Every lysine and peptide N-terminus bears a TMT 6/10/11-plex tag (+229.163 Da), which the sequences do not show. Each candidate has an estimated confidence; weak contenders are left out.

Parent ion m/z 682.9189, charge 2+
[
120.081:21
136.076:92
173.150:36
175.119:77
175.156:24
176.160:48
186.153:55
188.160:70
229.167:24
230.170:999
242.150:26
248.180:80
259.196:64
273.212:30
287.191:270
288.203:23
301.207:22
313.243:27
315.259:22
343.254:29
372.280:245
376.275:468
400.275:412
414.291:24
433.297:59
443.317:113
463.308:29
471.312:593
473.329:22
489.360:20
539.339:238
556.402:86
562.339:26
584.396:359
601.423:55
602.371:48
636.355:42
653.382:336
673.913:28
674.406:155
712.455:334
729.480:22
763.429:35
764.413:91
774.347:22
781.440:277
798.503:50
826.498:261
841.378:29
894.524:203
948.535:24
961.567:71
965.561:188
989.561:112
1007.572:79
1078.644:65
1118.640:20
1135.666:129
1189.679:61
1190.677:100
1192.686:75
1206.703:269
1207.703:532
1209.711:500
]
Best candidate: GLALQNYK
Conf.: confident
PTMs: only the fixed ones | Chemical formula: C57[13C]8H107N13[15N]2O16 | Theoretical neutral mass: 1363.8229 Da | Mass error: +0.2 ppm | Intensity explained: 70% | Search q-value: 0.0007 | Neutral mass: 1363.823 Da | Residues whose order the peaks leave open: none
Labelled peaks: Y immonium at 136.08, tag ion at 230.17, internal LQ at 242.15, a1 at 259.20, b1 at 287.19, a2 at 372.28, y1 at 376.28, b2 at 400.28, a3 at 443.32, b3 at 471.31, y2 at 539.34, a4 at 556.40, b4 at 584.40, y3-NH3 at 636.36, y3 at 653.38, prec-H2O^2 at 673.91, prec-NH3^2 at 674.41, b5 at 712.46, y4-H2O at 763.43, y4-NH3 at 764.41, y4 at 781.44, a6 at 798.50, b6 at 826.50, y5 at 894.52, y6-NH3 at 948.54, a7 at 961.57, y6 at 965.56, b7 at 989.56, y7 at 1078.64

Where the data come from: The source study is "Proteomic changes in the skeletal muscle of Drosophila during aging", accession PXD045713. Sample source (organism): Drosophila melanogaster. enzyme=trypsin. Spectra from Orbitrap Fusion, fragmentation method HCD.